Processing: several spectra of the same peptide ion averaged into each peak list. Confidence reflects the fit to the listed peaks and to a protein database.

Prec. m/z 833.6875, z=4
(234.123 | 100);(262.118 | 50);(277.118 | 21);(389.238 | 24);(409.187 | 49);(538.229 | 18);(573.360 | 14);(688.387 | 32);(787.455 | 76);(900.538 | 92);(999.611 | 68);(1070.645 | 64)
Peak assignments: 389.238 is y(3), 573.360 is y(5), 688.387 is y(6), 787.455 is y(7), 900.538 is y(8), 999.611 is y(9), 1070.645 is y(10), 262.118 is b(2), 409.187 is b(3), 538.229 is b(4), 234.123 is a(2), 277.118 is int. FE
Interpretation: NFFELEGIAIPHGTSAYM[Oxidation]GPIAVLVDAIIEK (confidence 0.90)
PTMs: oxidation on M18; Chemical formula: C154H239N35O45S; Theoretical neutral mass: 3330.7210 Da; From protein: PTS system galactitol-specific EIIC component (gatC, P69831); Residues: 170-200; Order not shown by the fragments: N1-F2, L5-I21, A27-I28, I29-K31

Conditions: The sample was taken from Escherichia coli. Precursors were fragmented using HCD.